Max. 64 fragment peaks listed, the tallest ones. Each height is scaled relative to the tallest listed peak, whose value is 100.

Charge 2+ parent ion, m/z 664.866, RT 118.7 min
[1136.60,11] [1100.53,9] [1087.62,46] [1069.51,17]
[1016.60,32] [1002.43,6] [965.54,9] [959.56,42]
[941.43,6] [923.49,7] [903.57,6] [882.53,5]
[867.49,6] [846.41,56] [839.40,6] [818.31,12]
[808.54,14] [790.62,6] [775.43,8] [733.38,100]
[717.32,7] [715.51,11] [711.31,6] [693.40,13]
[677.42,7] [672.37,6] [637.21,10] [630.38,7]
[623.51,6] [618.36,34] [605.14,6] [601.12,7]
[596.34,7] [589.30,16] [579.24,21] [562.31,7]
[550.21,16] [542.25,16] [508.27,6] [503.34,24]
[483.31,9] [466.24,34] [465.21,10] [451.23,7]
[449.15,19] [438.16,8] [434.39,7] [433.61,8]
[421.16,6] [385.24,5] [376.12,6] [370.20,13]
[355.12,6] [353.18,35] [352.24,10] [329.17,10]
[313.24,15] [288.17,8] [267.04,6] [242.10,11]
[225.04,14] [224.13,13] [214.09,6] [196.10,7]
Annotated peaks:
- 288.17: y2 +IR
- 503.34: y4 +NT
- 618.36: y5 +D
- 733.38: y6 +D
- 846.41: y7 +L
- 959.56: y8 +L
- 1087.62: y9 +Q
- 242.10: b2 +QL
- 370.20: b3 +Q
- 483.31: b4 +L
- 596.34: b5 +L
- 711.31: b6 +D
- 1069.51: y9-18
- 224.13: b2-18
- 225.04: b2-17
- 352.24: b3-18
- 353.18: b3-17
- 465.21: b4-18
- 466.24: b4-17
- 693.40: b6-18
- 808.54: b7-18
- 923.49: b8-17
- 1136.60: b10-18
- 214.09: a2
Assignment: QLQLLDDNTIR, near certain
Bonds covered: 7 of 10; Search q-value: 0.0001; Neutral mass: 1327.717 Da; Stretches of unproven order: Q1-L2, N8-T9, I10-R11

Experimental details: Sample origin: Leishmania donovani. Conditions of this sample: strain: HU3; material: promastigote cells; time: mid-logarithmic growth phase; medium: RPMI with 10% fetal bovine serum and hemin. Protein cleavage by trypsin. Source instrument: LTQ Orbitrap Velos. Fragment m/z values are accurate only to about 0.5.